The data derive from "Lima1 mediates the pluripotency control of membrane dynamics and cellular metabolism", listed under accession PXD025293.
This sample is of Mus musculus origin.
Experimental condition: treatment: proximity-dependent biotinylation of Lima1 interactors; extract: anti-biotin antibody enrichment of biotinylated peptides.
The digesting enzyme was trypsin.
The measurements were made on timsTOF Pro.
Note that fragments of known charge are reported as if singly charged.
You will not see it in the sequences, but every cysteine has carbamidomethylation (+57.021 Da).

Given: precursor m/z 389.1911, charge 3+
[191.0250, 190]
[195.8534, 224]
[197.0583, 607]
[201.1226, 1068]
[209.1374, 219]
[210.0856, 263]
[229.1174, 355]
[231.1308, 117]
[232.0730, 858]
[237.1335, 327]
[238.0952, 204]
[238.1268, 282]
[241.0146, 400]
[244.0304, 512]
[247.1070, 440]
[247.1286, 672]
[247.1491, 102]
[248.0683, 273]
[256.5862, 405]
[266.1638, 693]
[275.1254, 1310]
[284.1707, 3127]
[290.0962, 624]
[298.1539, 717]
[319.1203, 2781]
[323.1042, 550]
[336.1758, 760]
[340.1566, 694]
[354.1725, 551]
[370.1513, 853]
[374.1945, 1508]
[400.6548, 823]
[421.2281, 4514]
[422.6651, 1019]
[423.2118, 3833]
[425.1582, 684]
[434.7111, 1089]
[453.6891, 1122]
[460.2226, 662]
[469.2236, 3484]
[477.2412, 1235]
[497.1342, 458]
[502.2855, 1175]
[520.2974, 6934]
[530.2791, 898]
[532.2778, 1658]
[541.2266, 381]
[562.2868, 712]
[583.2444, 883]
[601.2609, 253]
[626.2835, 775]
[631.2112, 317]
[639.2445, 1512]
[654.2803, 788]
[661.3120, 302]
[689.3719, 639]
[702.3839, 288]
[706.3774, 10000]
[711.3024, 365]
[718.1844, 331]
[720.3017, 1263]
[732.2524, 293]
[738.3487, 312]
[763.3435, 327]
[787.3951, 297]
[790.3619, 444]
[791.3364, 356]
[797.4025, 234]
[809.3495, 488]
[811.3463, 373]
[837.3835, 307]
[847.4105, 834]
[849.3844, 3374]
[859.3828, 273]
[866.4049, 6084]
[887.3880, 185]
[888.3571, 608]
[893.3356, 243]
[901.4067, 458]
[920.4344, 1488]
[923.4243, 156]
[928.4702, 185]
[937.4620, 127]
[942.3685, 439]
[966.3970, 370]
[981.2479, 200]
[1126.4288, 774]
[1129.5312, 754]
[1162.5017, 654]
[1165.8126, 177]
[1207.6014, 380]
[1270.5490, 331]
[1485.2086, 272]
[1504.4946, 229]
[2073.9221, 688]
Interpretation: DIACWVHHK [very strong]
Mods: only the fixed ones
Formula: C52H76N16O13S
Calculated monoisotopic mass: 1164.5498 Da
Precursor error: +1.4 ppm
Bond coverage: 6 of 8
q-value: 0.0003
Taxon: Mus musculus
Residues whose order the peaks leave open: D1-I2, H8-K9
Peak assignments: {"y5": 706.38, "y4": 520.30, "y6": 866.40, "y3": 421.23, "WVH internal": 423.21, "y7++": 469.22, "y6-NH3": 849.38, "y2": 284.17, "VHH internal": 374.19, "HH internal": 275.13, "y4-H2O": 502.29, "a2": 201.12, "CWVH internal": 583.24, "AC internal": 232.07, "HH-CO internal": 247.13, "b2": 229.12, "VH internal": 237.13, "VH-CO internal": 209.14}